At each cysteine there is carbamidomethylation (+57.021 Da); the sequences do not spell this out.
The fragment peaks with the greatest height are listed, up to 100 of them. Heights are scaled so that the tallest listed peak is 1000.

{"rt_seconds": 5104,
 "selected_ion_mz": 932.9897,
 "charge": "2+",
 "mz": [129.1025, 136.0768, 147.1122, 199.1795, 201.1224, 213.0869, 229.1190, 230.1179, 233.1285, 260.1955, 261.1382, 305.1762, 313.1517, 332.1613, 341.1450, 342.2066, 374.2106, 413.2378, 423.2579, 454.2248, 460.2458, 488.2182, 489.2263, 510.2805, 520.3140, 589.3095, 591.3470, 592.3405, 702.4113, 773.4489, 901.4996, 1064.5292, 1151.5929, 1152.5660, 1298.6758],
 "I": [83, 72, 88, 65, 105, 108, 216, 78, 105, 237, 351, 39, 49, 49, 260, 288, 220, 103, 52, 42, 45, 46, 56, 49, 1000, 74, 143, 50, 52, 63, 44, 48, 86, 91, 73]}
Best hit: ILPDQFSYQAIEDVVK (highly likely)
Chemical formula: C86H133N19O27; Calculated monoisotopic mass: 1863.9618 Da; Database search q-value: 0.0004; Source protein: Protein DltD (dltD, A0A0H2US53); Residues: 232-247; Species: Streptococcus pneumoniae; Precursor neutral mass: 1863.965 Da; Order not fixed by the main ion series: I1-Q5, S7-Y8, E12-V15
Peak identities: y1+ +K = 147.11, y5+ = 589.31, y6+ +I = 702.41, y7+ +A = 773.45, y8+ +Q = 901.50, y10+ +SY = 1151.59, y11+ +F = 1298.68, y1-H2O+ = 129.10, a2+ = 199.18, imm. Y = 136.08

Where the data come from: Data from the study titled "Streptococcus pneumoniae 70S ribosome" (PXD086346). The sample was prepared from Streptococcus pneumoniae TIGR4. Recorded for this sample: strain: TIGR4; material: purified 70S ribosome; extract: in-gel trypsin digest, three gel slices. The peptides result from digestion with trypsin. MS used: Q Exactive HF.